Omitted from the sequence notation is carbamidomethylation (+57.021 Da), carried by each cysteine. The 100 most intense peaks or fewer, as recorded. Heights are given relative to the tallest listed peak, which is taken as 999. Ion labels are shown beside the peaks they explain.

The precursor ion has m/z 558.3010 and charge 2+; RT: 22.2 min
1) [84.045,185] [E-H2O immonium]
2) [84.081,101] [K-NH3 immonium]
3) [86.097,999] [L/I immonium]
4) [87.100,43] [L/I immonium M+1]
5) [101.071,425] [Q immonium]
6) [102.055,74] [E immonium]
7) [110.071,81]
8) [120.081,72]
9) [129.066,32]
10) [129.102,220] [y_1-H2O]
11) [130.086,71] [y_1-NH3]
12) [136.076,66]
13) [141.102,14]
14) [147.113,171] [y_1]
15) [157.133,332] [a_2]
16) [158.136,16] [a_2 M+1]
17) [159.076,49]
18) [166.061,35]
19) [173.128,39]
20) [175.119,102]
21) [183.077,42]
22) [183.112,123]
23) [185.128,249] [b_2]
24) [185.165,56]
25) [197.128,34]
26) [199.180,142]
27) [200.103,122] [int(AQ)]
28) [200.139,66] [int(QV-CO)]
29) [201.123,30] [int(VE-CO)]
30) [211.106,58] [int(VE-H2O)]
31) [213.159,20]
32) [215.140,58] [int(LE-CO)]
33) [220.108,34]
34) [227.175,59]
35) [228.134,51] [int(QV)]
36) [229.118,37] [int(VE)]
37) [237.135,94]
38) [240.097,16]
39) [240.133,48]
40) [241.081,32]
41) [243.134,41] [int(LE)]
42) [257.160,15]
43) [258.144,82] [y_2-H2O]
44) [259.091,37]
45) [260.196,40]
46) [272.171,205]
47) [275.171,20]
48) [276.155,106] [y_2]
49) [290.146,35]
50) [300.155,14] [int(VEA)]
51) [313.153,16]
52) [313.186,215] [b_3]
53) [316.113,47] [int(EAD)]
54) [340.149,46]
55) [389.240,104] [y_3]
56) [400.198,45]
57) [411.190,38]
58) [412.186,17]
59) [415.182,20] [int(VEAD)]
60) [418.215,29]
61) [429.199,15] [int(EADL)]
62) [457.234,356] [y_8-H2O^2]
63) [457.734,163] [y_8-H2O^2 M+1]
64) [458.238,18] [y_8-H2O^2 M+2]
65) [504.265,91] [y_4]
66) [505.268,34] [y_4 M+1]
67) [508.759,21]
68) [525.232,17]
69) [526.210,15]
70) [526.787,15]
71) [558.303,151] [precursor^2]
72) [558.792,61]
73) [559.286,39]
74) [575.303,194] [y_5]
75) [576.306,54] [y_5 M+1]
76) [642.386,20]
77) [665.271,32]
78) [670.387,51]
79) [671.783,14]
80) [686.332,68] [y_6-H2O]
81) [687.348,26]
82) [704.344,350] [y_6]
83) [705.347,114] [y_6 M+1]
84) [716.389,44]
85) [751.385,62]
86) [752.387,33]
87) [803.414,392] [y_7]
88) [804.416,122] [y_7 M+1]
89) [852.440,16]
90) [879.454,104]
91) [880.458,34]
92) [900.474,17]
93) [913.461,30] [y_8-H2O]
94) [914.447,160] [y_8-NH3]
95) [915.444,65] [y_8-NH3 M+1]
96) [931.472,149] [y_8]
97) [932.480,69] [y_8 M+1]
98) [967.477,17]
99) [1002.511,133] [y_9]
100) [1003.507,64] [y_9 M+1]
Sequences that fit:
* LAQVEADLEK (99%)
Calculated monoisotopic mass: 1114.5870 Da
Share of listed intensity explained: 74%
Backbone bonds with an ion: 9 of 9
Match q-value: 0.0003
Order taken from the database: none

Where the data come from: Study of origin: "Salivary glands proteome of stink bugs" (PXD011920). The sample: material: salivary glands (mature females); extract: soluble protein, trypsin digest. Protein cleavage by trypsin. The instrument used was Q Exactive Plus.